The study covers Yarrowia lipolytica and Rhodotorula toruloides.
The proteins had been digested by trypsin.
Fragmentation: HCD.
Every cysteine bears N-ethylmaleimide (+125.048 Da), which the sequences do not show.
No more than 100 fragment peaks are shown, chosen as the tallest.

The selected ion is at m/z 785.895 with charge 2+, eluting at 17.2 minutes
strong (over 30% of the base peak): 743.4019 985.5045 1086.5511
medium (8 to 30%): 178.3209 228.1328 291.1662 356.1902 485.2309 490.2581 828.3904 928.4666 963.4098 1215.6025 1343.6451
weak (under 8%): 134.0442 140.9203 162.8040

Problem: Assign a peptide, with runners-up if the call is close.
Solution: VQQETGGQPGVAQSGK 0.99

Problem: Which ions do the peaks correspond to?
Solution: b2 (228.1328), y3 (291.1662), b3 (356.1902), b4 (485.2309), y5 (490.2581), y8 (743.4019), b8 (828.3904), y10 (928.4666), y11 (985.5045), y12 (1086.5511), y13 (1215.6025), y14 (1343.6451)

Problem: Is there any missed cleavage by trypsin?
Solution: It has none.

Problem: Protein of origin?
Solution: BY PROTMAP: gi|472581895|gb|EMS19603.1| BTB domain and ankyrin repeat containing protein [Rhodosporidium toruloides NP11] gi|647394941|emb|CDR36176.1| RHTO0S01e15918g1_1 [Rhodosporidium toruloides] (FGENESH: predicted gene_1.729, A0A0K3C7R2, Rhodotorula toruloides), residues 1399 to 1414.